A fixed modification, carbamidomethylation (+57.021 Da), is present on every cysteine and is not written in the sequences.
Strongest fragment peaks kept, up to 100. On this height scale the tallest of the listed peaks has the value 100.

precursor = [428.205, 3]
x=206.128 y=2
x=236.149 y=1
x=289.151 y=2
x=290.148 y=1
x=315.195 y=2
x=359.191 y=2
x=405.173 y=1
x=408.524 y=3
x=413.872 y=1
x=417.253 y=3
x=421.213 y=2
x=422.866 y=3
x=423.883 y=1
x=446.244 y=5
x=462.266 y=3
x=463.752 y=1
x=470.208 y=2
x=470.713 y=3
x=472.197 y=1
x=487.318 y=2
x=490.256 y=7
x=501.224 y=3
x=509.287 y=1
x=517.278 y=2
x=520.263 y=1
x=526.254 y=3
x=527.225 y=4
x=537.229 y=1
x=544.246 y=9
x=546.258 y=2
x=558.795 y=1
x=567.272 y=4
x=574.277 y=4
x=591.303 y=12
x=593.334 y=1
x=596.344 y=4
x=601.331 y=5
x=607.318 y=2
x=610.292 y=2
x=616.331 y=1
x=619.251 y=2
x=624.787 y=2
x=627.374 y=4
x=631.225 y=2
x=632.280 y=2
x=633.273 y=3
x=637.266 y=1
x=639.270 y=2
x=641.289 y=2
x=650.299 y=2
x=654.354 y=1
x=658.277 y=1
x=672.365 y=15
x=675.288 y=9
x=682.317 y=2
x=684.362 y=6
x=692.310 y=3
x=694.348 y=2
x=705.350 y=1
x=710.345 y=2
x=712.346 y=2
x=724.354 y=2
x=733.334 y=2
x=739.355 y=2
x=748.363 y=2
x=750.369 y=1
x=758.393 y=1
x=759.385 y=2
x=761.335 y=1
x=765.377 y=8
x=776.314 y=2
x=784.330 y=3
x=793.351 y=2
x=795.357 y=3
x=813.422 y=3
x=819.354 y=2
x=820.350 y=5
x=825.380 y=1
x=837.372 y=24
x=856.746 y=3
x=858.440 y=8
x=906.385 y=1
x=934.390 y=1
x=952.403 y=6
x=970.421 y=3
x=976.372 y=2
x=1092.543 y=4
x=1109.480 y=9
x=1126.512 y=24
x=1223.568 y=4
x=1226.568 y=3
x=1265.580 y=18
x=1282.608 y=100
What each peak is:
m/z 446.244: y3 +DRR
m/z 692.310: y5 +MD
m/z 793.351: y6 +T
m/z 470.713: y7++ +F
m/z 1126.512: y8 +W
m/z 490.256: b3 +RWF
m/z 591.303: b4 +T
m/z 837.372: b6 +MD
m/z 952.403: b7 +D
m/z 544.246: y4-NH3
m/z 675.288: y5-NH3
m/z 1109.480: y8-NH3
m/z 574.277: b4-NH3
m/z 819.354: b6-H2O
m/z 820.350: b6-NH3
m/z 934.390: b7-H2O
m/z 315.195: a2
m/z 462.266: a3
m/z 1282.608: prec
Possible identities:
1. RWFTMDDRR (good)
Formula: C55H83N19O15S
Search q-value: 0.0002
Protein's organism: Mus musculus
Observed mass: 1281.593 Da

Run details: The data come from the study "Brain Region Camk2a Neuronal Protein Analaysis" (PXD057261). Sample species: Mus musculus. Brain tissue sonicated in urea/SDS lysis buffer, lipid and nucleic acid removal, pre-clearing, enrichment of azide-labelled proteins on DBCO agarose beads, digestion, desalting; nanoElute C18 25 cm, 32 min gradient, timsTOF Pro DDA-PASEF. Sample details: extract: BONCAT-labelled protein enrichment (DBCO beads). The digesting enzyme was trypsin. Instrument for these spectra: timsTOF Pro.